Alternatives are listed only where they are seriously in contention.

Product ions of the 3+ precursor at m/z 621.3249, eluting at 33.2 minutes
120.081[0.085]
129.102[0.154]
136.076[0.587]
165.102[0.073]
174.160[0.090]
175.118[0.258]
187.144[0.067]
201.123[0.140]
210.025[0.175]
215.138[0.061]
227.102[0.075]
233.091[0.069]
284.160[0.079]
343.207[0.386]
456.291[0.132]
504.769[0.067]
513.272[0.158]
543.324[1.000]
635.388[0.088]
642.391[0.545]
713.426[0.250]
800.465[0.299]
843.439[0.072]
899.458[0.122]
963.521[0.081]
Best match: LSTLGGGSPEYSAVSLPAR
Assignment confidence: secure, 99%
PTMs: none | Calculated mass: 1860.9581 Da | Precursor error: -2.8 ppm | Share of listed intensity explained: 77% | Bond coverage: 9 of 18 | Organism: Toxoplasma gondii | Observed mass: 1860.953 Da | Residues whose order the peaks leave open: L1-S2, T3-E10, P17-A18
Fragment assignments: 136.076 imm. Y; 175.118 y1; 187.144 TL-CO internal; 201.123 b2; 215.138 TL internal; 227.102 PE internal; 284.160 b3-H2O; 343.207 y3; 456.291 y4; 543.324 y5; 642.391 y6; 713.426 y7; 800.465 y8; 963.521 y9

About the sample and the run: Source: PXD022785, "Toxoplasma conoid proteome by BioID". The sample was obtained from Toxoplasma gondii RH. Sample conditions: strain: RH Δku80 TATi; material: tachyzoites; treatment: biotin; dose: 150 µM; time: 24 h; medium: ED1 medium in human foreskin fibroblasts; extract: streptavidin pulldown. Digest: trypsin. Source instrument: Q Exactive.